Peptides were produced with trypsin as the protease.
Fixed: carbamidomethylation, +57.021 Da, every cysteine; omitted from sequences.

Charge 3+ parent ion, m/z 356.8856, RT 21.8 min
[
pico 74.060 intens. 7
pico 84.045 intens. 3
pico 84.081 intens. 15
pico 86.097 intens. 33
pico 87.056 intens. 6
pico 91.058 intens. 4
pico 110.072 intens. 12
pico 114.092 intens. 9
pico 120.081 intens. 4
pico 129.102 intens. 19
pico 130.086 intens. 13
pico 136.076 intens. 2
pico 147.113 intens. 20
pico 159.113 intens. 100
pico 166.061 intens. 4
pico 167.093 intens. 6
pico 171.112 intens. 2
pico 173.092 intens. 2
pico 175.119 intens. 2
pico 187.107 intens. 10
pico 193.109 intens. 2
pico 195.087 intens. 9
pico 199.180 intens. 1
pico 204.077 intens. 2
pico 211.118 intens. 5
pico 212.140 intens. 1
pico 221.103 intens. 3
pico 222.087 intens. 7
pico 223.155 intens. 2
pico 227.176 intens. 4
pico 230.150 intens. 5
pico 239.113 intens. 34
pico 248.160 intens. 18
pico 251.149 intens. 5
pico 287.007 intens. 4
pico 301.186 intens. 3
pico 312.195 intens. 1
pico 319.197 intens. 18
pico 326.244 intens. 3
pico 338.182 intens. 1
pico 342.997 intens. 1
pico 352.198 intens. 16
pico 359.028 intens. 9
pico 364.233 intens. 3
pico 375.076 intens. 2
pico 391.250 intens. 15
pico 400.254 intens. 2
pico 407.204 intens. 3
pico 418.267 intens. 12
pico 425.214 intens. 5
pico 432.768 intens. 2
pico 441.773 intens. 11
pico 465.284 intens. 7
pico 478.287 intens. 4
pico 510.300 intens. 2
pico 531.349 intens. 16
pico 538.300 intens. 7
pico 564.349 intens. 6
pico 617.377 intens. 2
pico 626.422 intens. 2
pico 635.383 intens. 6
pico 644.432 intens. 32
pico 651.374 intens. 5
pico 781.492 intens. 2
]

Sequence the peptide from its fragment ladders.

The precursor, m/z 356.8856 with charge state 3+, has neutral mass 1067.635 Da.

The y ions, taken from the C-terminus, build up from water plus a proton (19.018):
y1 147.113: +128.095 = K
y2 248.160: +101.047 = T
y3 319.197: +71.037 = A
y4 418.267: +99.070 = V
y5 531.349: +113.082 = L/I
y6 644.432: +113.083 = L/I
y7 781.492: +137.060 = H
MH+ exceeds the last y ion by 287.15, corresponding to possibly M + R

From the N-terminus, the b series, with one proton (1.007) as its origin:
b2 187.107: +186.100 = possibly S + V
b4 425.214: +238.107 = possibly H + T
b5 538.300: +113.086 = L/I

Between the cleavages of b 187.107 and y 781.492, by the precursor mass: 101.05 = T

So far the sequence reads {186.100}THLLVATK, with masses in place of the unread parts. L = Leu or Ile.

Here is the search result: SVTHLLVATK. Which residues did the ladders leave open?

186.100: SV, 186.100 by calculation
The whole peptide comes to 1067.634 Da, against 1067.635 measured.

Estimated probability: 0.99
Matched peaks: 74.060 = y(1)++, 84.081 = immonium K-NH3, 86.097 = immonium L/I, 110.072 = immonium H, 129.102 = y(1)-H2O, 130.086 = y(1)-NH3, 147.113 = y(1), 159.113 = a(2), 171.112 = internal VA, 173.092 = internal AT, 187.107 = b(2), 199.180 = internal LL-CO, 211.118 = internal TH-CO, 221.103 = internal TH-H2O, 223.155 = internal HL-CO, 227.176 = internal LL, 230.150 = y(2)-H2O, 239.113 = internal TH, 248.160 = y(2), 251.149 = internal HL, 301.186 = y(3)-H2O, 319.197 = y(3), 326.244 = internal LLV, 338.182 = internal VTH, 352.198 = internal THL, 364.233 = internal HLL, 391.250 = y(7)++, 400.254 = y(4)-H2O, 407.204 = b(4)-H2O, 418.267 = y(4), 425.214 = b(4), 432.768 = y(8)-H2O++, 441.773 = y(8)++, 465.284 = internal THLL, 510.300 = a(5), 531.349 = y(5), 538.300 = b(5), 626.422 = y(6)-H2O, 644.432 = y(6), 781.492 = y(7)